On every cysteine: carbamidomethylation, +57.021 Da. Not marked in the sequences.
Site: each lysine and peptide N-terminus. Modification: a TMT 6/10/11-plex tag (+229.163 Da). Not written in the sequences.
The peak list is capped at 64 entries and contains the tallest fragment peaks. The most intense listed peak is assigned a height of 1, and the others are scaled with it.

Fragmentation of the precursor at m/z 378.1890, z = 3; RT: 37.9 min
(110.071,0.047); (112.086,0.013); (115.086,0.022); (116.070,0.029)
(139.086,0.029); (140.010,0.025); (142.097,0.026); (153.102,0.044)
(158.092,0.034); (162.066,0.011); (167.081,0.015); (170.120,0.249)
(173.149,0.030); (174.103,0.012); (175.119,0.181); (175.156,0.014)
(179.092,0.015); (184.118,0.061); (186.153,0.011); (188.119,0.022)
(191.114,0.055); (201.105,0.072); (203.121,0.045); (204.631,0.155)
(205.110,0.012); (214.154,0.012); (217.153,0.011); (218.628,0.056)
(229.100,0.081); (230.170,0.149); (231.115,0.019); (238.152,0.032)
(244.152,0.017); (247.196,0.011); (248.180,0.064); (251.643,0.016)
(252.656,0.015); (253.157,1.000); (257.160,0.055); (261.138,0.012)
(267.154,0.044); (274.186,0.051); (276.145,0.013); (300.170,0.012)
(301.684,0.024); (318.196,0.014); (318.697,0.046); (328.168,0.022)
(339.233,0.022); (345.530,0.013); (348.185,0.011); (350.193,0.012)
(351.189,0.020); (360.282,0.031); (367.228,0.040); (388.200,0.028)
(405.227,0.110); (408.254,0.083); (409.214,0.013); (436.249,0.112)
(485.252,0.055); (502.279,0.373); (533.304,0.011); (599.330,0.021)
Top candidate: HS(ph)PPMVR - 0.99
Molecular formula: C43[13C]4H79N13[15N]O14PS | Precursor mass error: -1.0 ppm | Bond coverage: 6 of 6 | From protein: Phosphoribosyl pyrophosphate synthase-associated protein 2 (PRPSAP2, O60256) | Protein positions: 226-232 | Protein's organism: Homo sapiens | Stretches of unproven order: none
Labelled peaks: 175.119 is y1; 274.186 is y2; 405.227 is y3; 502.279 is y4; 251.643 is y4^2+; 599.330 is y5; 300.170 is y5^2+; 367.228 is b1; 184.118 is b1^2+; 158.092 is y1-NH3; 257.160 is y2-NH3; 388.200 is y3-NH3; 485.252 is y4-NH3; 436.249 is b2-H3PO4; 218.628 is b2-H3PO4^2+; 533.304 is b3-H3PO4; 267.154 is b3-H3PO4^2+; 339.233 is a1; 345.530 is parent-H3PO4^3+; 328.168 is int(PMV); 110.071 is H immonium; 112.086 is R-NH3 immonium; 230.170 is whole tag

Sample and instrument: Sample source (organism): Homo sapiens. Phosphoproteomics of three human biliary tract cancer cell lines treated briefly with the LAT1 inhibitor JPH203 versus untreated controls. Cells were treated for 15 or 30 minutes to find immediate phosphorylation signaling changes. Sample details: material: biliary tract cancer cells; strain: KKU-100; time: 15 min; extract: Fe(III)-IMAC phosphopeptide enrichment. The proteins were cleaved with trypsin. The measurements were made on Q Exactive.